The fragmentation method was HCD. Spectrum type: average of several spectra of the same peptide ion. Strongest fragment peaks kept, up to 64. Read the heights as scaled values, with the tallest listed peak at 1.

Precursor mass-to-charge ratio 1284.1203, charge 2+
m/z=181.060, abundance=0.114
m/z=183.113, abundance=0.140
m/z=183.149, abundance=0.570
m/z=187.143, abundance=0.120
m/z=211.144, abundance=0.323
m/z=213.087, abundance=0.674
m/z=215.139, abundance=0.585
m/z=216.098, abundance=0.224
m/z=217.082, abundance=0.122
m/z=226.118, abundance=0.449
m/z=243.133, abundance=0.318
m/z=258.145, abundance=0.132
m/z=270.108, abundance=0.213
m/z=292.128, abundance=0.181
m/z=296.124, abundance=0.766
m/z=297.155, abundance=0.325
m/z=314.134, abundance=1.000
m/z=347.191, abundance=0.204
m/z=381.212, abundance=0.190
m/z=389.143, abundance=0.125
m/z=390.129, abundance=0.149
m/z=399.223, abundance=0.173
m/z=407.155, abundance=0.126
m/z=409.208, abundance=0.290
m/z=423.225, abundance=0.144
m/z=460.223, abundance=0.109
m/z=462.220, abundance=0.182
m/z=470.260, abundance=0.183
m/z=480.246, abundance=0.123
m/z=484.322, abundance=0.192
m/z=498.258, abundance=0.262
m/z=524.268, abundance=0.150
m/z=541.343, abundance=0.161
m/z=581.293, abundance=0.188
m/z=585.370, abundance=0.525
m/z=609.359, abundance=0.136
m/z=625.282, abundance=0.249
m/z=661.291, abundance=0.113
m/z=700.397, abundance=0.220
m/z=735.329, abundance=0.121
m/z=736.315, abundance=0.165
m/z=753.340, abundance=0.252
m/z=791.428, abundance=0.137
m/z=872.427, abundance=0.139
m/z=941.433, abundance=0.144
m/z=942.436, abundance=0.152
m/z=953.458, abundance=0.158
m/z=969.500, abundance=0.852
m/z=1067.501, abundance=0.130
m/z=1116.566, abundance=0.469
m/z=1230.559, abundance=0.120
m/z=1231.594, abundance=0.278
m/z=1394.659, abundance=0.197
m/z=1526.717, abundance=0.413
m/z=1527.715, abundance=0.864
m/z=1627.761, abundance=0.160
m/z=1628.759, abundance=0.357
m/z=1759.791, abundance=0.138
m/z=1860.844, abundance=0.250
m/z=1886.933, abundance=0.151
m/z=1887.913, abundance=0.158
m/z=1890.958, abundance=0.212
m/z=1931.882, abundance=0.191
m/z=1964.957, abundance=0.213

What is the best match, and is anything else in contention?
PLPDTLATMTPQAYNSIQYDAEK
Est. probability: 0.99

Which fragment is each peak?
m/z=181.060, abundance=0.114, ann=?
m/z=183.113, abundance=0.140, ann=?
m/z=183.149, abundance=0.570, ann=a2
m/z=187.143, abundance=0.120, ann=?
m/z=211.144, abundance=0.323, ann=b2
m/z=213.087, abundance=0.674, ann=?
m/z=215.139, abundance=0.585, ann=?
m/z=216.098, abundance=0.224, ann=?
m/z=217.082, abundance=0.122, ann=?
m/z=226.118, abundance=0.449, ann=?
m/z=243.133, abundance=0.318, ann=?
m/z=258.145, abundance=0.132, ann=y2-H2O
m/z=270.108, abundance=0.213, ann=?
m/z=292.128, abundance=0.181, ann=?
m/z=296.124, abundance=0.766, ann=int PDT-H2O
m/z=297.155, abundance=0.325, ann=int PQA
m/z=314.134, abundance=1.000, ann=int PDT
m/z=347.191, abundance=0.204, ann=y3
m/z=381.212, abundance=0.190, ann=?
m/z=389.143, abundance=0.125, ann=?
m/z=390.129, abundance=0.149, ann=?
m/z=399.223, abundance=0.173, ann=?
m/z=407.155, abundance=0.126, ann=int QYD
m/z=409.208, abundance=0.290, ann=?
m/z=423.225, abundance=0.144, ann=b4
m/z=460.223, abundance=0.109, ann=int PQAY
m/z=462.220, abundance=0.182, ann=y4
m/z=470.260, abundance=0.183, ann=?
m/z=480.246, abundance=0.123, ann=?
m/z=484.322, abundance=0.192, ann=?
m/z=498.258, abundance=0.262, ann=int PDTLA
m/z=524.268, abundance=0.150, ann=b5
m/z=541.343, abundance=0.161, ann=?
m/z=581.293, abundance=0.188, ann=?
m/z=585.370, abundance=0.525, ann=?
m/z=609.359, abundance=0.136, ann=?
m/z=625.282, abundance=0.249, ann=y5
m/z=661.291, abundance=0.113, ann=int PQAYNS
m/z=700.397, abundance=0.220, ann=?
m/z=735.329, abundance=0.121, ann=y6-H2O
m/z=736.315, abundance=0.165, ann=y6-NH3
m/z=753.340, abundance=0.252, ann=y6
m/z=791.428, abundance=0.137, ann=b8-H2O
m/z=872.427, abundance=0.139, ann=?
m/z=941.433, abundance=0.144, ann=?
m/z=942.436, abundance=0.152, ann=?
m/z=953.458, abundance=0.158, ann=y8
m/z=969.500, abundance=0.852, ann=?
m/z=1067.501, abundance=0.130, ann=y9
m/z=1116.566, abundance=0.469, ann=?
m/z=1230.559, abundance=0.120, ann=y10
m/z=1231.594, abundance=0.278, ann=?
m/z=1394.659, abundance=0.197, ann=?
m/z=1526.717, abundance=0.413, ann=y13
m/z=1527.715, abundance=0.864, ann=?
m/z=1627.761, abundance=0.160, ann=y14
m/z=1628.759, abundance=0.357, ann=?
m/z=1759.791, abundance=0.138, ann=?
m/z=1860.844, abundance=0.250, ann=?
m/z=1886.933, abundance=0.151, ann=?
m/z=1887.913, abundance=0.158, ann=?
m/z=1890.958, abundance=0.212, ann=?
m/z=1931.882, abundance=0.191, ann=?
m/z=1964.957, abundance=0.213, ann=?